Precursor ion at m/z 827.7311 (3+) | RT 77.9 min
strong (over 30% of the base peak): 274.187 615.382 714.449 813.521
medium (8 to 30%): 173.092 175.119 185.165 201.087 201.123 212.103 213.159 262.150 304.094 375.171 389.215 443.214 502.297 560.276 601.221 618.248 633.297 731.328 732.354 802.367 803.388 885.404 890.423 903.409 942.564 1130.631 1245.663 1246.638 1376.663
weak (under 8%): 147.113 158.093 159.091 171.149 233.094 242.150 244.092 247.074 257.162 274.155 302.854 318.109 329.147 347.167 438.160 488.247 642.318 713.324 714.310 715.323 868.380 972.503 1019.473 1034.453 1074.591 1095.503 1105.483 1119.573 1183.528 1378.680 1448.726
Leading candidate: QDPNYLATMAMDGMEVVILDVR
P(correct): 0.99
Other possibilities: none close
PTMs: none
Molecular formula: C106H173N27O35S3
Monoisotopic mass: 2480.1750 Da
Precursor error: -1.4 ppm
Matched intensity: 70%
Bond coverage: 17 of 21
Fragment assignments: 274.19 = y2; 714.45 = y6; 615.38 = y5; 813.52 = y7; 175.12 = y1; 942.56 = y8; 1130.63 = y10; 1245.66 = y11; 212.10 = internal PN; 389.22 = y3; 375.17 = internal ATMA; 731.33 = b6; 601.22 = b5-NH3; 885.40 = b8-H2O; 213.16 = internal VI; 618.25 = b5; 502.30 = y4; 802.37 = b7; 173.09 = internal AT; 903.41 = b8; 304.09 = internal MDG; 185.17 = internal VI-CO; 244.09 = b2; 438.16 = b4-NH3; 488.25 = internal PNYL; 1105.48 = b10; 714.31 = b6-NH3; 257.16 = y2-NH3; 158.09 = y1-NH3; 713.32 = b6-H2O; 233.09 = internal TM; 318.11 = internal AMD; 247.07 = internal MD; 1034.45 = b9; 1119.57 = y20++

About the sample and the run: The analysed material came from Homo sapiens. Conditions of this sample: strain: A549; material: cells; extract: streptavidin pull-down of biotinylated proteins. Protein cleavage by trypsin. Precursors were fragmented using HCD; instrument: Q Exactive HF.